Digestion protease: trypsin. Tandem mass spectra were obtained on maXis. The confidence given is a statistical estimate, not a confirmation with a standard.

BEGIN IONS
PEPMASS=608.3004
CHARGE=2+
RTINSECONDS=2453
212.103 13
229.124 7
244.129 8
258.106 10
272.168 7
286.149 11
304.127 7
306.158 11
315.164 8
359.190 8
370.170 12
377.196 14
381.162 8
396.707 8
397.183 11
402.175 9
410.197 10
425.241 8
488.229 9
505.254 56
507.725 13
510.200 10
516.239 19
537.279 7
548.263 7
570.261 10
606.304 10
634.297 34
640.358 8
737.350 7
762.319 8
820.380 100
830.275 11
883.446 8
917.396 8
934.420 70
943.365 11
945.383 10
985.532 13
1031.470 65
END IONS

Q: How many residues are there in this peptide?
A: 10 residues.

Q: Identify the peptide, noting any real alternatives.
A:
* AIPNWEQAMR - confident

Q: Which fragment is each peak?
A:
ion	m/z
y2 +MR	306.158
y3 +A	377.196
y4 +Q	505.254
y5 +E	634.297
y6 +W	820.380
y7 +N	934.420
y8 +P	1031.470
y8^2	516.239
y4-NH3	488.229
y6-NH3^2	402.175
y7-NH3	917.396
y8-NH3^2	507.725
internal PN	212.103
internal EQ	258.106

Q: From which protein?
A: Acetolactate synthase, chloroplastic (ALS, P17597), residues 263 to 272; the same sequence is also encoded elsewhere (other genes: 3).

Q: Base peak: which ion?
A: m/z 820.380 is identified as y6, representing the last 6 residues (WEQAMR), charge 1+.

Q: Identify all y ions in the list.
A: y2, y3, y4, y5, y6, y7 and y8.

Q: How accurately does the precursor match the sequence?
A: Computed m/z 608.3006, giving -0.3 ppm error.